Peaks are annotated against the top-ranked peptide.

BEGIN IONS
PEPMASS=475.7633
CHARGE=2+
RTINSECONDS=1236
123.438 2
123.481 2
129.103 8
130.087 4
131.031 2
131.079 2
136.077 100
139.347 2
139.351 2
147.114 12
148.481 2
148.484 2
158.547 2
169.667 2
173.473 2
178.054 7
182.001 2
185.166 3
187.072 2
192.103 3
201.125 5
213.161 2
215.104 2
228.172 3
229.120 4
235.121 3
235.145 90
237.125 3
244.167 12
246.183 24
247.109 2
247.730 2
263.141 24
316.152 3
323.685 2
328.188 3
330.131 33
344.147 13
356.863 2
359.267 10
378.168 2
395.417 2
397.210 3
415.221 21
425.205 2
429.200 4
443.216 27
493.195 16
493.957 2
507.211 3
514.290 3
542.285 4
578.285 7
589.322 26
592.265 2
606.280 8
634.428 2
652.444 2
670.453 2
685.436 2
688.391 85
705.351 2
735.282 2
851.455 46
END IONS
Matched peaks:
147.11	y_1+
246.18	y_2+
359.27	y_3+
589.32	y_5+
688.39	y_6+
851.46	y_7+
263.14	b_2+
592.27	b_5+
705.35	b_6+
129.10	y_1-H2O+
130.09	y_1-NH3+
228.17	y_2-H2O+
235.15	a_2+
185.17	int. IV-CO
201.13	int. DI-CO
213.16	int. IV
215.10	int. VD
229.12	int. DI
328.19	int. DIV
330.13	int. VDD
344.15	int. DDI
378.17	int. YVD
443.22	int. VDDI
493.20	int. YVDD
136.08	immonium Y
Top hit: VYVDDIVK - 0.99
Modifications: none | Chemical formula: C44H71N9O14 | Theoretical neutral mass: 949.5120 Da | Mass error: -0.0 ppm | Bond coverage: 6 of 7 | Organism: Kuenenia stuttgartiensis | Precursor neutral mass: 949.512 Da | Specificity: one end was not made by the enzyme

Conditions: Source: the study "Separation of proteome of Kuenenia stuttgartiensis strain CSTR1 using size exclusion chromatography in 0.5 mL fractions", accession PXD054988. The sample derives from Candidatus Kuenenia stuttgartensis. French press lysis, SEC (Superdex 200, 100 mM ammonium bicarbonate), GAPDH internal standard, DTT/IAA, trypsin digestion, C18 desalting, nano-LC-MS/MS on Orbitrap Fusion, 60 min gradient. Recorded for this sample: run type: fraction series; strain: CSTR1; material: cell extract; extract: size exclusion fraction F17 (0.5 mL); fraction: F17. The digest was prepared with trypsin. Fragment spectra were generated by HCD and measured on Orbitrap Fusion.